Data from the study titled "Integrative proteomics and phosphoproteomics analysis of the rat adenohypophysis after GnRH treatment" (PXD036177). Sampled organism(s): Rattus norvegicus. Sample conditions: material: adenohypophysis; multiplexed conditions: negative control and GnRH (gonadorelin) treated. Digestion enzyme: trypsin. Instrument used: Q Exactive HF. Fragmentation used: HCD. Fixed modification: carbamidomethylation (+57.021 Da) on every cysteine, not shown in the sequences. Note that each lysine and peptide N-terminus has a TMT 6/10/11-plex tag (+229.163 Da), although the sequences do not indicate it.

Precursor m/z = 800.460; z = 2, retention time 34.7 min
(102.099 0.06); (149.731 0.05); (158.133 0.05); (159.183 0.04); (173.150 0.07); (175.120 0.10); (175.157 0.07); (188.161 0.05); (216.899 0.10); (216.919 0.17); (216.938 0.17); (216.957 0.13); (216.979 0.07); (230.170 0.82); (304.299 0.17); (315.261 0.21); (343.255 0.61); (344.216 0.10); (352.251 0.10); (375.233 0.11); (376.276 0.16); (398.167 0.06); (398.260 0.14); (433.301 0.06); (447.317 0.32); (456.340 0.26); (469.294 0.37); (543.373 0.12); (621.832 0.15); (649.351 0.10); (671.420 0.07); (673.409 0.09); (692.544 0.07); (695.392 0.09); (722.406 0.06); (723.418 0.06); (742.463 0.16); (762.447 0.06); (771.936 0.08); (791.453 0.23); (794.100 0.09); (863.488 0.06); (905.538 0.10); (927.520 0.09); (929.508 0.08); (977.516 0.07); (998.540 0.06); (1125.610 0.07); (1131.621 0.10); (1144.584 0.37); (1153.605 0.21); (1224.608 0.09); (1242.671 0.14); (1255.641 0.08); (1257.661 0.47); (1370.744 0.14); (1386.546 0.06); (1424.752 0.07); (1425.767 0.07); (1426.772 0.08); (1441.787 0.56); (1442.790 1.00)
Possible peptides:
  IISQAYPEAK plus a sodium ion in place of a proton (+21.982 Da), site not determined (0.90)
Measured neutral mass: 1598.905 Da
Annotated peaks: 230.170 tag ion, 315.261 a1+, 343.255 b1+, 376.276 y1+, 447.317 y2+, 456.340 b2+, 543.373 b3+, 671.420 b4+, 695.392 y4+, 742.463 b5+, 791.453 parent-H2O++, 905.538 b6+, 929.508 y6+, 1125.610 a8+, 1144.584 y8+, 1153.605 b8+, 1257.661 y9+